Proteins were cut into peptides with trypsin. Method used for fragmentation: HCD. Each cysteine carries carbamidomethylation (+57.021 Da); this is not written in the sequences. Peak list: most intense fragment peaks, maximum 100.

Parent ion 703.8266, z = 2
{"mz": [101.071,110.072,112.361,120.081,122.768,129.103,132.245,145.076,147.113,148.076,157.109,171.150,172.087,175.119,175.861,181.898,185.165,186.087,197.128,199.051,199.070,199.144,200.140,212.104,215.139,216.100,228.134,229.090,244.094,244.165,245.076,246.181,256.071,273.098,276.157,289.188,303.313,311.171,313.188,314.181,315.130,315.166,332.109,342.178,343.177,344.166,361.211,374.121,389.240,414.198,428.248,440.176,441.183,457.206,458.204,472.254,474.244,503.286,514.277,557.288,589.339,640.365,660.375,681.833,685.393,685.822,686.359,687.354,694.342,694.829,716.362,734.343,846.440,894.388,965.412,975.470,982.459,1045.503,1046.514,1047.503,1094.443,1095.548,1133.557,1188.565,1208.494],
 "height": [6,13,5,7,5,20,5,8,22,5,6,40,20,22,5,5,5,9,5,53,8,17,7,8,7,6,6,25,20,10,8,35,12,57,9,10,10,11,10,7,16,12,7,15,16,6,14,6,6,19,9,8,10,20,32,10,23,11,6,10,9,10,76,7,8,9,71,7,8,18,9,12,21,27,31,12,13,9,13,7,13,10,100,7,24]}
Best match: VVNEACFDNNPK (99%)
PTMs: only the fixed ones | Monoisotopic mass: 1405.6296 Da | Precursor error: +6.4 ppm | Matched intensity: 20% | Measured neutral mass: 1405.639 Da | Specificity: one end was not made by the enzyme
Ions assigned: 147.113 (y1); 244.165 (y2); 472.254 (y4); 734.343 (y6); 894.388 (y7); 965.412 (y8); 1094.443 (y9); 1208.494 (y10); 199.144 (b2); 313.188 (b3); 129.103 (y1-H2O); 171.150 (a2); 694.829 (prec-H2O 2+); 120.081 (imm. F)